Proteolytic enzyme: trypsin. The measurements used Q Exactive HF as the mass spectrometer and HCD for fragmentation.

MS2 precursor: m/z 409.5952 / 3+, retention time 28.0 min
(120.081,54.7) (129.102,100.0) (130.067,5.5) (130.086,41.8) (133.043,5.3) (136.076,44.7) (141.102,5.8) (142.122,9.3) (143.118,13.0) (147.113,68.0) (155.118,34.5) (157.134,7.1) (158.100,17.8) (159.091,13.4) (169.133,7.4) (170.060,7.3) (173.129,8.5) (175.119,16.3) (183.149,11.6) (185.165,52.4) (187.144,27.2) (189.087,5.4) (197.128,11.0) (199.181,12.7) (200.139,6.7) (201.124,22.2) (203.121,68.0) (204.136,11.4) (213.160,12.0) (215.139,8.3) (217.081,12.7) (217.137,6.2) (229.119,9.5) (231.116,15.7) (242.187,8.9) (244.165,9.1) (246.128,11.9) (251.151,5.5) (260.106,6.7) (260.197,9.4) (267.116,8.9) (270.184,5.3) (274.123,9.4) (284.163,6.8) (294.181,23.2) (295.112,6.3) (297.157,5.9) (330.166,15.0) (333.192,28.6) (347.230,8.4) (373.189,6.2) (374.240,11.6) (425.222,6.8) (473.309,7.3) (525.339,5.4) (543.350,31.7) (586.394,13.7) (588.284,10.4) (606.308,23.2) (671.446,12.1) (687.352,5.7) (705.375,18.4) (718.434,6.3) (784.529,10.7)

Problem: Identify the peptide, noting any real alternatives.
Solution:
- ITDILKPVSIK (99%)

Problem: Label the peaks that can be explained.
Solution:
147.113,y1 +K
260.197,y2 +I
347.230,y3 +S
543.350,y5 +PV
671.446,y6 +K
784.529,y7 +L
215.139,b2 +IT
330.166,b3 +D
129.102,y1-H2O
130.086,y1-NH3
242.187,y2-H2O
525.339,y5-H2O
197.128,b2-H2O
187.144,a2
284.163,int. PVS

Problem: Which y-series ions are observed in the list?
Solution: y1, y2, y3, y5, y6 and y7.

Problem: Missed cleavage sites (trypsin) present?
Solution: Missed cleavages: none.